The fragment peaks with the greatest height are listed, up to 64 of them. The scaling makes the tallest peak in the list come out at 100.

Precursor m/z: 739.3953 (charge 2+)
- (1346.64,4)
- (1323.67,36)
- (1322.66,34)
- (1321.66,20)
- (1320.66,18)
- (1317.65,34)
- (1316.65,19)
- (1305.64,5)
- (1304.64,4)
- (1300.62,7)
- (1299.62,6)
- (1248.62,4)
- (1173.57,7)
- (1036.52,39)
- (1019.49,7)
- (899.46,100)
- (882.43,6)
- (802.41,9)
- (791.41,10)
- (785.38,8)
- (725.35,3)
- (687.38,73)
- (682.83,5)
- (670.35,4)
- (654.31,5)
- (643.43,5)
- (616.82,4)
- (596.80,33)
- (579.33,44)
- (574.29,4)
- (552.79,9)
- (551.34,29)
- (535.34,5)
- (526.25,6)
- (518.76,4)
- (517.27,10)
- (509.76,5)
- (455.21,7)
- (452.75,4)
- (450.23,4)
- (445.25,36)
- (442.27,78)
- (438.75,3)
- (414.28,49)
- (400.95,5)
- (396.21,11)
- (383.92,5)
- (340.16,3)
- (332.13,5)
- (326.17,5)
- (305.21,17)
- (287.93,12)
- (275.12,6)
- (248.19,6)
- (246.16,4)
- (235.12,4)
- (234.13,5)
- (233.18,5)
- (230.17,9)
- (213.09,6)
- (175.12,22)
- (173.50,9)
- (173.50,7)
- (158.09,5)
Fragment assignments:
y1 +R	175.12
y2 +A	246.16
y4 +AQ	445.25
y5 +E	574.29
y6 +L	687.38
y7 +D	802.41
y8 +P	899.46
y8++	450.23
y9 +H	1036.52
y9++	518.76
b1 +[TMTpro]-H	442.27
b2 +H	579.33
b4 +PD	791.41
b5++ +L	452.75
b6++ +E	517.27
b7++ +A	552.79
b8++ +Q	616.82
y1-NH3	158.09
y6-NH3	670.35
y7-NH3	785.38
y8-NH3	882.43
y9-NH3	1019.49
y9-H2O++	509.76
a1	414.28
a2	551.34
internal PD	213.09
internal HP	235.12
internal PDL	326.17
internal PDLE	455.21
internal PDLEA	526.25
internal PDLEAQ	654.31
tag ion	305.21
Candidates:
#1 [TMTpro]-HHPDLEAQAR 99%
Modified residues: a TMTpro tag on the N-terminus
Elemental formula: C57[13C]7H101N19[15N]2O19
Calculated mass: 1476.7758 Da
Error: +0.2 ppm
Matched intensity: 64%
Protein: Neurosecretory protein VGF (Vgf, P20156)
Protein positions: 577-586
Organism: Rattus norvegicus
Measured neutral mass: 1476.776 Da
Order not fixed by the main ion series: none

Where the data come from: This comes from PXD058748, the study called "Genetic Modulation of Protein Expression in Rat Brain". This sample is of Rattus norvegicus origin. Experimental condition: material: whole brain. Proteolytic enzyme: trypsin. MS2 spectra: HCD, acquired on Orbitrap Fusion.